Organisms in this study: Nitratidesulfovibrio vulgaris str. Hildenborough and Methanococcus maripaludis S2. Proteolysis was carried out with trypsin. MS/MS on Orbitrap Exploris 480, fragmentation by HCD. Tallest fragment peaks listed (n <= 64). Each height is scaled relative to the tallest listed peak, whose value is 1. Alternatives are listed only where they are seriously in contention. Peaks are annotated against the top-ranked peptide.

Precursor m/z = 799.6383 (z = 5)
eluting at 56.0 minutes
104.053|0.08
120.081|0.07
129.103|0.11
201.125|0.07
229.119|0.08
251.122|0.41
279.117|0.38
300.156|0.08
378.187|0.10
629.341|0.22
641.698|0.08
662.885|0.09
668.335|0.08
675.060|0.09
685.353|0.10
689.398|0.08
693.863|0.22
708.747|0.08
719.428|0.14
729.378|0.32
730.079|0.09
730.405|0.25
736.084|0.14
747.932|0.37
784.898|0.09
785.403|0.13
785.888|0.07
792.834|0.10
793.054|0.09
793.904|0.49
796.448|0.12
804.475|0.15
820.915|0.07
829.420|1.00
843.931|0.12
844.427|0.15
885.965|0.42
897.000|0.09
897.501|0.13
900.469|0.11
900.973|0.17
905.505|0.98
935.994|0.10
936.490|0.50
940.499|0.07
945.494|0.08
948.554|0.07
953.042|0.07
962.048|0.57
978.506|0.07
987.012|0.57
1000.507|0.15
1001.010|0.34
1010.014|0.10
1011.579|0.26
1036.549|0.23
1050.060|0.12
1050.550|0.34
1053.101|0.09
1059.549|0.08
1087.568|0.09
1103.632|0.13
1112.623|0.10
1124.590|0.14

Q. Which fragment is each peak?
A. 689.398 -> y6, 940.499 -> y8, 1087.568 -> y9, 629.341 -> y11++, 693.863 -> y12++, 729.378 -> y13++, 793.904 -> y14++, 829.420 -> y15++, 885.965 -> y16++, 936.490 -> y17++, 987.012 -> y18++, 1036.549 -> y19++, 897.501 -> b8, 662.885 -> b12++, 719.428 -> b13++, 747.932 -> b14++, 804.475 -> b15++, 905.505 -> b17++, 962.048 -> b18++, 641.698 -> b18+++, 1011.579 -> b19++, 1112.623 -> b21++, 685.353 -> y12-NH3++, 784.898 -> y14-H2O++, 820.915 -> y15-NH3++, 978.506 -> y18-NH3++, 897.000 -> b17-NH3++, 953.042 -> b18-H2O++, 1053.101 -> b20-H2O++, 1103.632 -> b21-H2O++, 201.125 -> int TV, 229.119 -> int DI, 300.156 -> int EGL, 120.081 -> F immonium, 785.403 -> y14-H2O++ M+1

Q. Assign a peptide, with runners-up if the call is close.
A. KPTVQELTKEGLLGISDIVTTLAEAEGLFNHSEAVKR
Confidence in the match: 0.99

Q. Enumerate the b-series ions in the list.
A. b8, b12, b13, b14, b15, b17, b18, b19 and b21.

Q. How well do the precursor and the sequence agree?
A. The expected m/z is 799.6357, making the error +3.2 ppm.

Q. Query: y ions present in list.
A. y6, y8, y9, y11, y12, y13, y14, y15, y16, y17, y18 and y19.